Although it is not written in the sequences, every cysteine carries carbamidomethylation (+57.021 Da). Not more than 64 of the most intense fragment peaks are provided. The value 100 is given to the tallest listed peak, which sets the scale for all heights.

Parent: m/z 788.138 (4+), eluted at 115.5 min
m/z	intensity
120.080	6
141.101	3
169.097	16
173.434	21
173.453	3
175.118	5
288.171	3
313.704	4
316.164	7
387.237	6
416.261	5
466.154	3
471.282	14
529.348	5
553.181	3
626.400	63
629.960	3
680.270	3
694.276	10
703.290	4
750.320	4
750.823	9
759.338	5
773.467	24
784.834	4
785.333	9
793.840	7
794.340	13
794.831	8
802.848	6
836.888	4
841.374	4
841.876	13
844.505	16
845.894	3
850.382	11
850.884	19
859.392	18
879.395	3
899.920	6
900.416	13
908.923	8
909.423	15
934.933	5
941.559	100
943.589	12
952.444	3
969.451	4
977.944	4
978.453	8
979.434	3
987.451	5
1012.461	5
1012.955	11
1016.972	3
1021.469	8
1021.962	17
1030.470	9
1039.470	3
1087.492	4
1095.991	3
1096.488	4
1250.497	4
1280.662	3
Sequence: QGCHSAGPNVSGDHISLVSSSMPAFPILQR (fairly high, 90%)
Mods: only the fixed ones | Elemental formula: C134H213N41O43S2 | Calculated mass: 3148.5182 Da | Backbone bonds with an ion: 13 of 29 | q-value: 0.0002
Annotated peaks:
120.080  immonium F
141.101  internal-PA-CO
169.097  internal-PA
175.118  y1
313.704  y5^2
316.164  internal-PAF
387.237  y6^2
416.261  y3
466.154  b4-NH3
471.282  y8^2
529.348  y4
553.181  b5-NH3
626.400  y5
694.276  b14-NH3^2
750.320  b15-H2O^2
750.823  b15-NH3^2
759.338  b15^2
773.467  y6
793.840  b16-H2O^2
794.340  b16-NH3^2
802.848  b16^2
844.505  y7
850.382  b17-H2O^2
850.884  b17-NH3^2
859.392  b17^2
899.920  b18-H2O^2
900.416  b18-NH3^2
908.923  b18^2
909.423  b18^2 isotope
941.559  y8
952.444  b19^2
987.451  b20-NH3^2
1030.470  b21-H2O^2
1039.470  b21^2
1095.991  b22-H2O^2
1096.488  b22-NH3^2
1250.497  b13-NH3

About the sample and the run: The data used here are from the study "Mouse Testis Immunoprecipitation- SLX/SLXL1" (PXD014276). The sample material stems from Mus musculus. Immunoprecipitation of SLX/SLXL1 from mouse testis lysate followed by mass spectrometry. Testes from wild type, Slx knockout, Slxl1 knockout and double knockout males were compared to identify interacting proteins. For digestion, trypsin was used. Fragmentation: HCD.